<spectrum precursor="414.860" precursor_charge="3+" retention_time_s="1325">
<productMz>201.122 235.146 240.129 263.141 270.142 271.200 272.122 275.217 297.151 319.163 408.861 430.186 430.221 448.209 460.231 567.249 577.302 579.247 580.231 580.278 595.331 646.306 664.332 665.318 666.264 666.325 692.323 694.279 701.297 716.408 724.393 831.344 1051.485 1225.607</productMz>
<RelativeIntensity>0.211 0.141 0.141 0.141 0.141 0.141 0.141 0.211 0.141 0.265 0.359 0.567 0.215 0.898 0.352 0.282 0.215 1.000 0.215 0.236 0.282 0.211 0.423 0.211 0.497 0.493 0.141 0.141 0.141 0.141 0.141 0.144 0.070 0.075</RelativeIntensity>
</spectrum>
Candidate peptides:
1) YKGEVSMEDGK: 0.90
Calculated mass: 1241.5598 Da
Intensity explained: 35%
Bond coverage: 4 of 10
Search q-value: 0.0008
Residues whose order the peaks leave open: Y1-V5, D9-K11
Peak assignments: {"319.163": "y3", "408.861": "precursor-H2O³⁺", "448.209": "y4", "577.302": "b5", "579.247": "y5", "664.332": "b6"}

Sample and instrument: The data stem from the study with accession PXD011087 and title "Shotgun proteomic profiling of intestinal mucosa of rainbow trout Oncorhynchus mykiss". The analysed material came from Oncorhynchus mykiss. Recorded for this sample: material: posterior intestinal mucosa; treatment: Yersinia ruckeri biotype 1 (CSF007-82) bath exposure; time: 3 days post exposure; extract: FASP tryptic digest. Cleaved with trypsin. The mass spectrometer used for acquisition was TripleTOF 5600.